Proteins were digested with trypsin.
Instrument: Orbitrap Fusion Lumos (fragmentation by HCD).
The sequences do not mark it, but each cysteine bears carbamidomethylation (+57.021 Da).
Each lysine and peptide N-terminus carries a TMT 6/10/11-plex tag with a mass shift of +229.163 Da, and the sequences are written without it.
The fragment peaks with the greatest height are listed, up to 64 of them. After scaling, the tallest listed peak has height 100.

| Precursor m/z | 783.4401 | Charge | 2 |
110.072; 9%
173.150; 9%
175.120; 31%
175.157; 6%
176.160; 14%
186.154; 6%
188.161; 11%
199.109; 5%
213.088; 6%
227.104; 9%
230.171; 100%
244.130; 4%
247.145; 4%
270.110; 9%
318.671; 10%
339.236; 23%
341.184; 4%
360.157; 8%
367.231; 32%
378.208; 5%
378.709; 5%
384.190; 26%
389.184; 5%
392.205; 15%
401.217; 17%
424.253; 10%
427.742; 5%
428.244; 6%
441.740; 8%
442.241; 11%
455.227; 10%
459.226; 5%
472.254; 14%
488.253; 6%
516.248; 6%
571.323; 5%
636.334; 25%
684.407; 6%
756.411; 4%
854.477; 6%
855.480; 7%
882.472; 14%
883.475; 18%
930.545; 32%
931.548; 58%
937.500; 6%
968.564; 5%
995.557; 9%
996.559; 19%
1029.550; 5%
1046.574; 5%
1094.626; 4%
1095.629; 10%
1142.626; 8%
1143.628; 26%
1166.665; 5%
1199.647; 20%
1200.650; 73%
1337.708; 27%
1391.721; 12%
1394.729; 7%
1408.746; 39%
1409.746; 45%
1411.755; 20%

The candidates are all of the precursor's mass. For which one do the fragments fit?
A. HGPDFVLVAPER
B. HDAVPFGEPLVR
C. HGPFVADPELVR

It is A, HGPDFVLVAPER. Compare the matched b and y ions: 15 for A, 3 for B and 5 for C.

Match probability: 0.99
Assignments: 110.072 [immonium H] | 175.120 [y1] | 230.171 [cleaved tag] | 270.110 [internal GPD] | 339.236 [a1] | 360.157 [internal PDF] | 367.231 [b1] | 384.190 [y3-NH3] | 401.217 [y3] | 424.253 [b2] | 441.740 [b6^2] | 455.227 [y4-NH3] | 459.226 [internal PDFV] | 472.254 [y4] | 571.323 [y5] | 636.334 [b4] | 684.407 [y6] | 854.477 [a6] | 882.472 [b6] | 930.545 [y8] | 995.557 [b7] | 1094.626 [b8] | 1142.626 [y10] | 1199.647 [y11]